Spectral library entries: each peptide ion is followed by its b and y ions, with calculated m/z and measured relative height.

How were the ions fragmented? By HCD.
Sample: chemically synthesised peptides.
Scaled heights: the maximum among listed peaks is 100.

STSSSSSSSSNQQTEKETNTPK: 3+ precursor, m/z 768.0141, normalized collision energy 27
189.09; I=41 = b2+
244.17; I=10 = y2+
276.12; I=4 = b3+
363.15; I=4 = b4+
450.18; I=3 = b5+
709.35; I=7 = y12++
752.87; I=10 = y13++
796.38; I=25 = y14++
817.44; I=5 = y7+
839.90; I=59 = y15++
883.41; I=73 = y16++
926.93; I=100 = y17++
946.48; I=4 = y8+
970.45; I=75 = y18++
1013.96; I=56 = y19++
1057.48; I=91 = y20++

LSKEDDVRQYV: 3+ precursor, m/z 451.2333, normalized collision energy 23
118.09; I=29 = y1+
201.12; I=6 = b2+
281.15; I=9 = y2+
287.15; I=2 = b5++
329.22; I=1 = b3+
332.69; I=1 = y5++
344.66; I=5 = b6++
394.20; I=1 = b7++
409.21; I=1 = y3+
458.26; I=2 = b4+
472.25; I=10 = b8++
536.28; I=99 = b9++
565.31; I=18 = y4+
573.29; I=3 = b5+
576.29; I=14 = y9++
617.81; I=100 = b10++
619.80; I=93 = y10++
664.38; I=6 = y5+
688.31; I=19 = b6+
779.40; I=2 = y6+
894.43; I=2 = y7+
1023.47; I=5 = y8+
1071.54; I=1 = b9+

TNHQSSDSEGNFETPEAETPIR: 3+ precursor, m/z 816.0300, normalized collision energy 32
175.12; I=7 = y1+
216.10; I=2 = b2+
353.16; I=9 = b3+
385.26; I=12 = y3+
429.17; I=2 = b8++
456.74; I=33 = y8++
481.22; I=10 = b4+
486.30; I=17 = y4+
493.69; I=2 = b9++
507.27; I=7 = y9++
522.20; I=2 = b10++
568.25; I=5 = b5+
579.23; I=5 = b11++
615.35; I=10 = y5+
652.76; I=7 = b12++
655.28; I=3 = b6+
686.38; I=28 = y6+
717.28; I=2 = b13++
770.31; I=10 = b7+
815.43; I=65 = y7+
857.34; I=4 = b8+
912.48; I=100 = y8+
986.38; I=8 = b9+
1013.53; I=32 = y9+
1043.40; I=8 = b10+
1142.57; I=17 = y10+
1157.45; I=11 = b11+
1289.64; I=5 = y11+
1433.56; I=3 = b13+
1534.60; I=2 = b14+

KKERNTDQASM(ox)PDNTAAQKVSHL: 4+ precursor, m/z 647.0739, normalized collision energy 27
129.10; I=36 = b2++
269.16; I=13 = y2+
356.19; I=9 = y3+
391.73; I=12 = y7++
427.25; I=20 = y8++
436.73; I=46 = b7++
455.26; I=19 = y4+
477.77; I=10 = y9++
500.76; I=12 = b8++
506.57; I=7 = b13+++
534.79; I=22 = y10++
536.28; I=40 = b9++
544.59; I=10 = b14+++
578.27; I=58 = b15+++
579.80; I=26 = b10++
583.36; I=26 = y5+
601.95; I=10 = b16+++
610.29; I=8 = y17+++
640.83; I=89 = y12++
653.31; I=100 = b11++
711.41; I=18 = y6+
714.35; I=14 = y13++
744.03; I=13 = b20+++
757.87; I=17 = y14++
759.35; I=35 = b13++
773.04; I=10 = b21+++
777.03; I=15 = y21+++
782.45; I=64 = y7+
816.38; I=14 = b14++
818.73; I=21 = b22+++
819.73; I=35 = y22+++
853.49; I=34 = y8+
857.41; I=15 = y16++
866.90; I=16 = b15++
872.46; I=9 = b7+
902.42; I=20 = b16++
954.54; I=11 = y9+
1001.97; I=13 = b18++
1068.58; I=13 = y10+
1280.66; I=9 = y12+

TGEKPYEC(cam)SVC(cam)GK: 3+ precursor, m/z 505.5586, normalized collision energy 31
147.11; I=13 = y1+
159.08; I=48 = b2+
204.13; I=29 = y2+
232.12; I=3 = y4++
275.64; I=3 = y5++
288.12; I=10 = b3+
338.67; I=5 = b6++
355.65; I=24 = y6++
364.16; I=85 = y3+
403.19; I=18 = b7++
416.21; I=5 = b4+
463.23; I=45 = y4+
513.27; I=6 = b5+
550.27; I=93 = y5+
614.28; I=42 = y10++
676.33; I=29 = b6+
678.80; I=18 = y11++
707.31; I=100 = y12++
710.30; I=82 = y6+
805.37; I=30 = b7+
839.34; I=18 = y7+
965.40; I=3 = b8+
1002.40; I=8 = y8+
1099.45; I=63 = y9+

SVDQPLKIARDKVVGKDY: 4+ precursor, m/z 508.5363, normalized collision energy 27
182.08; I=35 = y1+
187.11; I=15 = b2+
291.15; I=1 = y5++
297.11; I=7 = y2+
302.13; I=1 = b3+
425.20; I=1 = y3+
464.61; I=1 = y12+++
482.22; I=2 = y4+
484.28; I=1 = b13+++
502.30; I=2 = y13+++
534.65; I=15 = y14+++
575.81; I=1 = y10++
577.34; I=4 = y15+++
581.29; I=3 = y5+
615.68; I=100 = y16+++
617.35; I=2 = b17+++
632.36; I=3 = y11++
648.70; I=9 = y17+++
676.39; I=2 = b12++
680.36; I=1 = y6+
752.95; I=1 = y13++
775.46; I=1 = b14++
801.47; I=12 = y14++

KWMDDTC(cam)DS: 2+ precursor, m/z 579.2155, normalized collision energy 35
106.05; I=96 = y1+
221.08; I=100 = y2+
281.13; I=2 = b4++
315.18; I=26 = b2+
338.64; I=7 = b5++
381.11; I=28 = y3+
389.17; I=15 = b6++
446.22; I=62 = b3+
482.16; I=4 = y4+
561.25; I=47 = b4+
676.28; I=91 = b5+
777.32; I=38 = b6+
937.35; I=18 = b7+
1052.38; I=22 = b8+

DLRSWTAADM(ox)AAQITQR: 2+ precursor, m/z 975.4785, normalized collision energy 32
175.12; I=48 = y1+
229.12; I=10 = b2+
303.18; I=8 = y2+
385.22; I=24 = b3+
404.23; I=13 = y3+
472.25; I=12 = b4+
716.40; I=17 = y6+
787.44; I=12 = y7+
830.42; I=9 = b7+
901.45; I=40 = b8+
917.97; I=100 = y16++
934.48; I=58 = y8+
1016.48; I=83 = b9+
1191.58; I=7 = y11+